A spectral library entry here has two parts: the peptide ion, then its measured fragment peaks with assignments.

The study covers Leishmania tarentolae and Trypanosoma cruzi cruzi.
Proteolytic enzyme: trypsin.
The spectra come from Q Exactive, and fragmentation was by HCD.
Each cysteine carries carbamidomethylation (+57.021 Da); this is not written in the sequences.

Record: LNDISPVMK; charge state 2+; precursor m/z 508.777
72.082 5 immonium V
84.081 5 immonium K-NH3
86.097 100 immonium L/I
87.056 2 immonium N
88.040 2 immonium D
97.676 4
98.061 1
102.055 1
104.053 2 immonium M
110.072 3
113.072 1
120.081 3
129.102 9 y1-H2O
130.086 3 y1-NH3
131.118 2
136.076 12
141.102 2
145.060 1
147.113 6 y1
169.134 3 internal-PV-CO
175.119 6
178.053 1
183.113 10 internal-IS-H2O
185.092 1 internal-SP
194.081 1
197.129 3 internal-PV
200.139 4 a2
201.124 3 internal-IS
207.113 10
211.108 9 b2-NH3
217.133 2
228.134 10 b2
230.077 3 internal-ND
235.107 4
260.142 1 y2-H2O
278.154 11 y2
284.160 5 internal-SPV
298.140 2
326.134 3 b3-NH3
328.169 1 internal-PVM
343.161 9 b3
377.221 2 y3
393.213 2
411.224 7
415.201 2 internal-SPVM
422.222 1
474.274 16 y4
512.272 1
543.297 2 y5-H2O
546.315 1
561.307 18 y5
569.291 1
611.301 1
674.390 8 y6
684.319 3
783.392 4
789.418 11 y7
821.446 1
886.431 2 y8-NH3
903.456 6 y8
918.493 2
ID confidence: 99%

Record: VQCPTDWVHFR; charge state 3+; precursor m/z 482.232
101.006 8
101.071 6 immonium Q
103.022 5
110.071 14 immonium H
115.021 11
117.102 63
123.989 5
129.066 20
130.065 9
133.043 27 immonium C(cam)
134.993 4
139.086 5
146.093 11
159.092 22 immonium W
160.043 20
171.113 16 internal-PT-CO
175.119 26 y1
176.020 14
178.052 5
192.015 36
192.999 5
194.030 5
194.081 15
199.108 11 internal-PT
200.139 6 a2
210.025 100
211.108 27 b2-NH3
212.021 9
213.069 6
228.134 56 b2
230.095 8 internal-CP-CO
230.126 8 y3^2
241.064 5
243.092 5
244.075 9
258.090 7 internal-CP
272.069 6
289.096 8 internal-QC
296.124 9 internal-PTD-H2O
314.134 14 internal-PTD
322.187 30 y2
353.176 5 y8^3
359.138 8 internal-CPT
372.699 5 y5^2
388.165 7 b3
442.220 7 y3-NH3
443.205 6
457.140 5
459.246 65 y3
464.005 10
472.221 5 y7-NH3^2
474.166 8 internal-CPTD
500.214 4 internal-PTDW
529.264 28 y8^2
558.315 34 y4
584.211 4
600.278 6 y9-H2O^2
600.770 7 y9-NH3^2
609.279 9 y9^2
744.394 40 y5
859.422 34 y6
960.468 36 y7
970.453 4
1057.524 21 y8
ID confidence: 99%